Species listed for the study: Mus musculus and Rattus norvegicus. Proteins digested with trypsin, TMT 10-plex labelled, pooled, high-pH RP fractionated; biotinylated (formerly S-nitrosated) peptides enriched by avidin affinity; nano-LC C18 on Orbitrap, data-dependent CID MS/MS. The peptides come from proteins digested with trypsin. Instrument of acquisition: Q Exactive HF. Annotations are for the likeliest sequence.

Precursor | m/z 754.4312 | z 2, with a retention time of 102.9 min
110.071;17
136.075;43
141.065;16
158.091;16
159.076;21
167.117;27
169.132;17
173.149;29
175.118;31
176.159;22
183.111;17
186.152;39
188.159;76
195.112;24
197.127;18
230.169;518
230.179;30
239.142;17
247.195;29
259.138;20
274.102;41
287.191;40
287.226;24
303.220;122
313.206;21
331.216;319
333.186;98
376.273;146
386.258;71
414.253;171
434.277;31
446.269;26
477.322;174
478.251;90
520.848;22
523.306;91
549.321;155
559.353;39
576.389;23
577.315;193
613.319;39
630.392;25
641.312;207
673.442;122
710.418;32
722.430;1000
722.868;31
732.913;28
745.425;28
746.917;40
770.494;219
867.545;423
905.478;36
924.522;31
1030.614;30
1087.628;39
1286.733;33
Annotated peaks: 376.273: y_1 +K(+229.16) | 477.322: y_2 +T | 576.389: y_3 +V | 673.442: y_4 +P | 770.494: y_5 +P | 867.545: y_6 +P | 434.277: y_6++ | 1030.614: y_7 +Y | 331.216: b_1 +(+229.16)-T | 478.251: b_2 +M(+15.99) | 641.312: b_3 +Y | 414.253: b_2-CH4SO | 577.315: b_3-CH4SO | 303.220: a_1 | 613.319: a_3 | 722.430: parent-CH4SO++ | 745.425: parent-H2O++ | 136.075: Y immonium | 230.169: whole tag
Match: (+229.16)-TM(+15.99)YPPPVTK(+229.16)
Confidence: very strong
Mods: a TMT 6/10/11-plex tag on the N-terminus, oxidation on M2 and a TMT 6/10/11-plex tag on K9; Calculated monoisotopic mass: 1506.8522 Da; Precursor mass error: -2.9 ppm; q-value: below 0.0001; Precursor neutral mass: 1506.848 Da